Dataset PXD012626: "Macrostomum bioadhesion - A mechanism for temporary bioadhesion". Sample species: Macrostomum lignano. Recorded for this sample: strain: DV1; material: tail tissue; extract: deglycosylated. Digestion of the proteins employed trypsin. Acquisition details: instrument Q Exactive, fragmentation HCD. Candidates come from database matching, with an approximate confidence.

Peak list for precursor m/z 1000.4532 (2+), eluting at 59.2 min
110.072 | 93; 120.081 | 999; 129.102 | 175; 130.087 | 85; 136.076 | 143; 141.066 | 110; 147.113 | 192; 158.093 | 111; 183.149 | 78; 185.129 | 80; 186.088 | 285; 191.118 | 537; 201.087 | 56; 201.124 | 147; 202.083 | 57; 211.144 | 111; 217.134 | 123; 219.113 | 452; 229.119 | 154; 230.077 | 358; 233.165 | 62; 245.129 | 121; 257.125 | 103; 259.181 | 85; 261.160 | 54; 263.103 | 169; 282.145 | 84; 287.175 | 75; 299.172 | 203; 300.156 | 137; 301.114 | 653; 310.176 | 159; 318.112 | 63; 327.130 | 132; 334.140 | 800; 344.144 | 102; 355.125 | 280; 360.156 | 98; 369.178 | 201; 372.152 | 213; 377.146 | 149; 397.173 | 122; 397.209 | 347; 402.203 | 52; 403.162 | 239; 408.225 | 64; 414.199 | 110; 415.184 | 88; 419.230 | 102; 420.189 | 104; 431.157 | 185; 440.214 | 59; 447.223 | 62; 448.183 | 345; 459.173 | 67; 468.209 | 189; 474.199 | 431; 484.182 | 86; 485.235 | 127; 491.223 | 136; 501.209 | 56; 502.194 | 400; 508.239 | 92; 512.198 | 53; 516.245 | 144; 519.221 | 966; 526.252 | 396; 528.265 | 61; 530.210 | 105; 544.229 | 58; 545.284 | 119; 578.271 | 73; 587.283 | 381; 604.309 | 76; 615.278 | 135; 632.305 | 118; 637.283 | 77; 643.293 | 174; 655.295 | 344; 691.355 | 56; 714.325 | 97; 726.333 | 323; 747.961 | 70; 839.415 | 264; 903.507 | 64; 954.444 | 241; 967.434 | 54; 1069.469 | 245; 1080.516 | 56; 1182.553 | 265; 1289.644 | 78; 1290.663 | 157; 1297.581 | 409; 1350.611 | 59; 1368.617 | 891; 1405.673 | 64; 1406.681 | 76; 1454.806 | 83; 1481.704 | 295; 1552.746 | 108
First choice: AFDNAIADLDDLAEESYK
Match confidence: 0.90
Modifications: none
Monoisotopic mass: 1998.9058 Da
Precursor mass error: -7.0 ppm
Explained intensity: 70%
Backbone bonds with an ion: 16 of 17
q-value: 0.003
Identified fragments: y1 at 147.113; y2 at 310.176; y3 at 397.209; y4 at 526.252; y5 at 655.295; y6 at 726.333; y7 at 839.415; y8 at 954.444; y9 at 1069.469; y10 at 1182.553; y11 at 1297.581; y12 at 1368.617; y13 at 1481.704; y14 at 1552.746; b2 at 219.113; b3 at 334.140; b4 at 448.183; b5 at 519.221; b6 at 632.305; y1-H2O at 129.102; y1-NH3 at 130.087; y4-H2O at 508.239; y5-H2O at 637.283; y12-H2O at 1350.611; b4-NH3 at 431.157; b5-H2O at 501.209; b5-NH3 at 502.194; b6-NH3 at 615.278; a2 at 191.118; a4 at 420.189; a5 at 491.223; a6 at 604.309; int. NA-CO at 158.093; int. AI at 185.129; int. NA at 186.088; int. AE at 201.087; int. DL-CO at 201.124; int. DN-CO at 202.083; int. DL at 229.119; int. DN at 230.077; int. FD at 263.103; int. NAI at 299.172; int. IAD at 300.156; int. DNA at 301.114; int. DLD at 344.144; int. FDN at 377.146; int. DNAI at 414.199; int. ADLD at 415.184; int. DLDD at 459.173; immonium F at 120.081; immonium Y at 136.076